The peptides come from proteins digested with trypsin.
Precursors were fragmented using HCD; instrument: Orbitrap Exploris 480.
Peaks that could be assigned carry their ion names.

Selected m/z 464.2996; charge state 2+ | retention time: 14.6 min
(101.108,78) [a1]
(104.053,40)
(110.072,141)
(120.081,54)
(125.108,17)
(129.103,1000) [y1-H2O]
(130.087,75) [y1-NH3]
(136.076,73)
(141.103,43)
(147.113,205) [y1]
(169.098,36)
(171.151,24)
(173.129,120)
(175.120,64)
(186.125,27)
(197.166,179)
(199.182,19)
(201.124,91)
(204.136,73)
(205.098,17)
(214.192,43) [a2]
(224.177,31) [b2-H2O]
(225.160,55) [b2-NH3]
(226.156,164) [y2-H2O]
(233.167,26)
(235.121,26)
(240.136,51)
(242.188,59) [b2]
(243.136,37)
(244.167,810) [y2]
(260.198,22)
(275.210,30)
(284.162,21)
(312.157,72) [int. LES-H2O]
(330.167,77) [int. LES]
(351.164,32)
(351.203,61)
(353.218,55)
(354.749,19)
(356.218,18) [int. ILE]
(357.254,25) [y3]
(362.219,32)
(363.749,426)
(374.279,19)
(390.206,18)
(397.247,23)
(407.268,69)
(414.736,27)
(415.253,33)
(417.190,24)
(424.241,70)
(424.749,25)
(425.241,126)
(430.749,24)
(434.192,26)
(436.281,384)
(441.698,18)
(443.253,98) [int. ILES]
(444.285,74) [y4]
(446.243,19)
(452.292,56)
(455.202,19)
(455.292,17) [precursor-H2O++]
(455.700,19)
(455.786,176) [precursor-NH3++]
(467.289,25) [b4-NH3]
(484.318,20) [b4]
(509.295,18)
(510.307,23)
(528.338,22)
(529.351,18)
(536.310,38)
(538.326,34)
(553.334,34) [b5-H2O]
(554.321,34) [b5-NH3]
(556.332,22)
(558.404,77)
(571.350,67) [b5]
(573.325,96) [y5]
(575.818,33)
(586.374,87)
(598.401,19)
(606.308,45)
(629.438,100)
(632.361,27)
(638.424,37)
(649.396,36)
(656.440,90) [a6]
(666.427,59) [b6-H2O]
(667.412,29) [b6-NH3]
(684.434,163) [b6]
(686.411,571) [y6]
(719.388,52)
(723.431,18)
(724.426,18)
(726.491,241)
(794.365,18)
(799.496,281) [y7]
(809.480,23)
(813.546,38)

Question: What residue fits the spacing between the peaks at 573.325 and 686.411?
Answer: The difference is 113.086, which corresponds to leucine or isoleucine (L/I), residue mass 113.084.

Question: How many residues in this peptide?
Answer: Length: 8 residues.

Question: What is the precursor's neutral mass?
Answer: Multiplying (m/z − 1.00728) by 2 gives a neutral mass of 926.585 Da.

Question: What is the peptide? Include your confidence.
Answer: KILESIPK
Match confidence: 0.99

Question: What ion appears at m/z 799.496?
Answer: mz=799.496; ion=y7; description=the last 7 residues (ILESIPK), charge 1+

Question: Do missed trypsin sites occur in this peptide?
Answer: Yes, 1: after K1.

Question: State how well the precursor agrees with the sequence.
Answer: The calculated m/z equals 464.2973; accordingly, the error equals +4.9 ppm.